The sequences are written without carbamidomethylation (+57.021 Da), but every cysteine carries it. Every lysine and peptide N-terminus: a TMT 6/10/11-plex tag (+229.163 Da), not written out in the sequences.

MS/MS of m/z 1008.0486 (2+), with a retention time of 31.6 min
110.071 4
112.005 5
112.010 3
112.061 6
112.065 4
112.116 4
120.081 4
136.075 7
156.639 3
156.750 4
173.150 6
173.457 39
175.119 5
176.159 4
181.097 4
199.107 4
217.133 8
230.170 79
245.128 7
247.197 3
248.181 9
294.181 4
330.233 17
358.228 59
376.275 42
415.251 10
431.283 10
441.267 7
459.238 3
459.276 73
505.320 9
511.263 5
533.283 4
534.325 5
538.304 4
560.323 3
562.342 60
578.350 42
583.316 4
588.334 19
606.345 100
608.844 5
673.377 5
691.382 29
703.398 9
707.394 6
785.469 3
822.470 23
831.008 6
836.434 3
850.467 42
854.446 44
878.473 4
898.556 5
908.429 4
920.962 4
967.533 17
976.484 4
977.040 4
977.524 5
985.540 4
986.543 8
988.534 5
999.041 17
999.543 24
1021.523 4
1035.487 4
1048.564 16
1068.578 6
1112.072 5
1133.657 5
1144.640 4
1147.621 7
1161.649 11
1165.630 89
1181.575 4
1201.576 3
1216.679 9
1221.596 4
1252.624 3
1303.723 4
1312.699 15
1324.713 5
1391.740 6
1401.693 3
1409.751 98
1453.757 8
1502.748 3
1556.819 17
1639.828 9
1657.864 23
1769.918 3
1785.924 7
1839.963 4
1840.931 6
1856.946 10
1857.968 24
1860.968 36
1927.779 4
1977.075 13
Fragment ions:
y1 +K: 376.275
y2 +E: 505.320
y3 +G: 562.342
y4 +E: 691.382
y5 +Y: 854.446
y6 +I: 967.533
y7 +T: 1068.578
y8 +P: 1165.630
y8 2+: 583.316
y9 +F: 1312.699
y10 +P: 1409.751
y11 +F: 1556.819
y12 +T: 1657.864
b1 +Q: 358.228
b2 +T: 459.276
b3 +F: 606.345
b4 +P: 703.398
b5 +F: 850.467
b7 +PT: 1048.564
b8 +I: 1161.649
b9 +Y: 1324.713
b10 +E: 1453.757
b12 +GE: 1639.828
y4-H2O: 673.377
y5-H2O: 836.434
y8-H2O: 1147.621
y10-H2O: 1391.740
b2-H2O: 441.267
b3-H2O: 588.334
a1: 330.233
a2: 431.283
a3: 578.350
a5: 822.470
a8: 1133.657
precursor-H2O 2+: 999.041
precursor-NH3 2+: 999.543
int PT-H2O: 181.097
int PT: 199.107
int FP-CO: 217.133
int FP: 245.128
imm. F: 120.081
imm. Y: 136.075
whole tag: 230.170
Candidate: QTFPFPTIYEGEK
Chance of being right: 99%
Chemical formula: C90[13C]8H145N17[15N]2O26
Error: +0.5 ppm
Explained intensity: 75%
Bond coverage: 12 of 12
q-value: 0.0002
Protein match: Small membrane A-kinase anchor protein (C2orf88, Q9BSF0)
Protein positions: 8-20
Protein's organism: Homo sapiens
Order not shown by the fragments: none

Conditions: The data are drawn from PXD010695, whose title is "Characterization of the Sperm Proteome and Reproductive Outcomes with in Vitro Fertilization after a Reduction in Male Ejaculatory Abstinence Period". Derived from Homo sapiens. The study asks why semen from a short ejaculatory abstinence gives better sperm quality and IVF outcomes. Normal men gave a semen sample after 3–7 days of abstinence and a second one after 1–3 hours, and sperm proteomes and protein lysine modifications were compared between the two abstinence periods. Sample conditions: material: sperm from semen; clinical group: normal. For digestion, trypsin was used. The peptide ions were fragmented by HCD; the mass spectrometer was Orbitrap Fusion.